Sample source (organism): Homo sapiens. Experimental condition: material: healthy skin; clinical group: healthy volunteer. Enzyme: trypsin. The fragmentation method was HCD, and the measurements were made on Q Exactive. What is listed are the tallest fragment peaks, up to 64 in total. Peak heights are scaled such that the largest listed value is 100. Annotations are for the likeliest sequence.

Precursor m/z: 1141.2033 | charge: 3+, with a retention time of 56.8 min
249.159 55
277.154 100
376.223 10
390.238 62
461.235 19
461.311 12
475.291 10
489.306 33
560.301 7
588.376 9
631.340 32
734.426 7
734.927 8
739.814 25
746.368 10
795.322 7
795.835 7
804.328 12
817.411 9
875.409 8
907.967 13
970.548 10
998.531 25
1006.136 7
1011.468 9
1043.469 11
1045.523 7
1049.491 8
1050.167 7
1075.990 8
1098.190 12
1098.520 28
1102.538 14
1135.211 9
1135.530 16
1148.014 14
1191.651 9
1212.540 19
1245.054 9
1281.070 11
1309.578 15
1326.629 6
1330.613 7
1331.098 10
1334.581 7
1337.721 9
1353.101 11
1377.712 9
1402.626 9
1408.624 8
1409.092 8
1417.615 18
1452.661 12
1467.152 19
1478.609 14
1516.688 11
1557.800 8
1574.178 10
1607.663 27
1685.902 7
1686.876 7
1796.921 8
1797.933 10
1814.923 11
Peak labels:
- 461.235: y4
- 560.301: y5
- 631.340: y6
- 746.368: y7
- 875.409: y8
- 1045.523: y10
- 1102.538: y11
- 1607.663: y13
- 804.328: y13++
- 1212.540: y20++
- 1281.070: y21++
- 1309.578: y22++
- 1417.615: y24++
- 1467.152: y25++
- 1516.688: y26++
- 277.154: b2
- 390.238: b3
- 489.306: b4
- 588.376: b5
- 998.531: b9
- 1337.721: b12
- 1557.800: b14
- 1685.902: b15
- 1814.923: b16
- 907.967: b16++
- 795.322: y13-H2O++
- 1408.624: y24-H2O++
- 1409.092: y24-NH3++
- 1796.921: b16-H2O
- 249.159: a2
- 461.311: a4
- 1135.211: precursor-H2O+++
- 1135.530: precursor-NH3+++
- 1797.933: b16-H2O isotope
Peptide candidates:
#1 YLIVVTDGHPLEGYKEPC[Glutathione]GGLEDAVNEAK, probable, 90%
Modified residues: glutathionylation on C18 | Monoisotopic mass: 3420.5854 Da | Mass error: +0.8 ppm | Bond coverage: 18 of 28 | Order taken from the database: Y1-L2, T6-D7, P10-E12, G13-Y14, P17-C18, G20-L21, N26-K29